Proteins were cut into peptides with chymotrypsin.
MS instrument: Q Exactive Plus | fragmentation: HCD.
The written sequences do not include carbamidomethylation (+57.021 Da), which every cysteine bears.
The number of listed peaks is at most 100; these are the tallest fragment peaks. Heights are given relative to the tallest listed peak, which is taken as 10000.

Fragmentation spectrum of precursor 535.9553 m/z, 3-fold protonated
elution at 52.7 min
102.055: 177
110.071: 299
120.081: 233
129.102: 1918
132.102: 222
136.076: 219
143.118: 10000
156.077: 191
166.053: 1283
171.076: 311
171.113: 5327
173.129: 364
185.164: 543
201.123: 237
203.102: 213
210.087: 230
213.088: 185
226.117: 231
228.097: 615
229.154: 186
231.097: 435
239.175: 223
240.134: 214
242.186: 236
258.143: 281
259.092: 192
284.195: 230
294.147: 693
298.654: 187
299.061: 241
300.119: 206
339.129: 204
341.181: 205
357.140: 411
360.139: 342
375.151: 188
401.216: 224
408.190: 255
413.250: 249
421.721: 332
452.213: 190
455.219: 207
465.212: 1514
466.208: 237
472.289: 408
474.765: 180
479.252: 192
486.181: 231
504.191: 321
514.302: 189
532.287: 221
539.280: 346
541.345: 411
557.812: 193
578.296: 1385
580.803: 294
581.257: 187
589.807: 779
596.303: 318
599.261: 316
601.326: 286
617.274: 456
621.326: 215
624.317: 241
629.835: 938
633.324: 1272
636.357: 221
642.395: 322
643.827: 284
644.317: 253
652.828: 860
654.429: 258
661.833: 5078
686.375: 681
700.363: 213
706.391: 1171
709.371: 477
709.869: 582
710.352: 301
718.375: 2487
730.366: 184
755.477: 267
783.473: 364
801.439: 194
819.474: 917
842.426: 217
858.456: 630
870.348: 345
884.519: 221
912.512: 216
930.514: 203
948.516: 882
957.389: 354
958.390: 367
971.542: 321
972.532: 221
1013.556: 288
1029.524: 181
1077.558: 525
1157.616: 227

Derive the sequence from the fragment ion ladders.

Neutral mass 1604.844 Da (precursor m/z 535.9553, 3+).

y ions in order from the C-terminus, measured from water plus a proton (19.018):
y1 166.053: +147.035 = M(+15.99)
y2 294.147: +128.094 = K
y3 408.190: +114.043 = N
y4 465.212: +57.022 = G
y5 578.296: +113.084 = L/I
y6 706.391: +128.095 = K
y7 819.474: +113.083 = L/I
y8 948.516: +129.042 = E
y9 1077.558: +129.042 = E
Delta (MH+ - last y): 528.29 = an unresolved gap

The b series is read from the N-terminus and starts from a proton (1.007):
b2 171.113: +170.106 = tentatively A + V, or G + L/I, order unknown
b3 284.195: +113.082 = L/I

The complement of y 1077.558 lies 245.11 from b 284.195: an unresolved gap

The steps fix {170.106}L{245.11}EELKLGNKM(ox), where a mass stands for residues that they leave open. Leu and Ile weigh the same, so both are written L.

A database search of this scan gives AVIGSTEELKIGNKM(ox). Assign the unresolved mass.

170.106 Da is AV, whose residues add up to 170.106.
245.11 Da is GST, whose residues add up to 245.101.
Peptide mass: 1604.844 Da (calculated).

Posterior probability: 0.99
Peak assignments:
imm(E)	102.055
a2	143.118
y1	166.053
b2	171.113
internal-TE-CO	203.102
internal-TE-H2O	213.088
internal-TE	231.097
internal-IGS-H2O	240.134
internal-LK	242.186
internal-IGS	258.143
internal-EE	259.092
b3	284.195
y2	294.147
internal-TEE	360.139
internal-GSTE	375.151
y4-CH4SO	401.216
y3	408.190
internal-KIGN	413.250
y4	465.212
y8++	474.765
y13+++	479.252
y9++	539.280
y10-CH4SO++	557.812
y5	578.296
y10-H2O++	580.803
y10++	589.807
y11-CH4SO++	601.326
y11-H2O++	624.317
y12-CH4SO++	629.835
y11++	633.324
y6-CH4SO	642.395
y12-H2O++	652.828
y12++	661.833
y13-CH4SO++	686.375
y6	706.391
y13-H2O++	709.371
y13-NH3++	709.869
y13++	718.375
y7-CH4SO	755.477
y7	819.474
y8-CH4SO	884.519
y8-H2O	930.514
y8	948.516
y9-CH4SO	1013.556
y9	1077.558